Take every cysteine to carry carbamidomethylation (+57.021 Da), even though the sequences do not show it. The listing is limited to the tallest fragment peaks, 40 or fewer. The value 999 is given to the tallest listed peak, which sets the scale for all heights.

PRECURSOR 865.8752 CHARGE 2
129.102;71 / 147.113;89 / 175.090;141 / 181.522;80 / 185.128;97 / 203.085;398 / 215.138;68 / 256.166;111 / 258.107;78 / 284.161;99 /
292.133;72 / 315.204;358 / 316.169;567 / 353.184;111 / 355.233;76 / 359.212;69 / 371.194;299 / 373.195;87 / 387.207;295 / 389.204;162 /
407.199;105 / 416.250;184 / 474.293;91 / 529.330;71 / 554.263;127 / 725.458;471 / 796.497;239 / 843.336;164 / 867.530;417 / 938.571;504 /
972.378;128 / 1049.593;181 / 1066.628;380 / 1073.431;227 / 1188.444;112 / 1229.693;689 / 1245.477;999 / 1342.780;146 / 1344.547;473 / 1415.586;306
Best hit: MALAVGDTECEFMEK 0.99
Molecular formula: C72H115N17O26S3
Source protein: FAD Malate-dehydrogenase (MDH-FAD) (TGME49_288500, S8GHC9)
Protein positions: 198-212
Species: Toxoplasma gondii
Neutral mass: 1729.736 Da
Residues whose order the peaks leave open: M1-A2, C10-E11, M13-E14
Annotation: 147.113 -> y1, 407.199 -> y3, 554.263 -> y4, 843.336 -> y6, 972.378 -> y7, 1073.431 -> y8, 1188.444 -> y9, 1245.477 -> y10, 1344.547 -> y11, 1415.586 -> y12, 203.085 -> b2, 316.169 -> b3, 387.207 -> b4, 129.102 -> y1-H2O, 175.090 -> a2, 359.212 -> a4, 185.128 -> int(AL), 256.166 -> int(ALA), 355.233 -> int(ALAV)

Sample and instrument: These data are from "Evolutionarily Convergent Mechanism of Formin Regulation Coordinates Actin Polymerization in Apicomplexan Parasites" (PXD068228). The specimen is from Toxoplasma gondii ME49. Experimental condition: strain: ME49; extract: in-gel tryptic digest. The digest was prepared with trypsin. The experiment used Orbitrap Eclipse as its mass spectrometer.